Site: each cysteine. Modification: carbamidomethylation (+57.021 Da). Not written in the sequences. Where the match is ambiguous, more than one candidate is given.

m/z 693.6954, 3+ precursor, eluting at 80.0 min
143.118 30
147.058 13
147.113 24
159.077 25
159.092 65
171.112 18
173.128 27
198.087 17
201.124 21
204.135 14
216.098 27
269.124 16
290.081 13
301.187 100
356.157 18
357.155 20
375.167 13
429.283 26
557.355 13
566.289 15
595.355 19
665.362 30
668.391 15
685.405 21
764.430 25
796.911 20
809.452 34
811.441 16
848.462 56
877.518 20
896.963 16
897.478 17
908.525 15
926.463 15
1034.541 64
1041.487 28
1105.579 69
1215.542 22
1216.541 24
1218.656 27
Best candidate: unknown
Observed mass: 2078.064 Da

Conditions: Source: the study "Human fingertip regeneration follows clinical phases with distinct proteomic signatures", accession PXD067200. The analysed material came from Homo sapiens. Sample details: material: wound fluid; clinical group: fingertip amputation wound; treatment: silicone finger cap. Digestion enzyme: trypsin. Mass spectrometer: Q Exactive HF.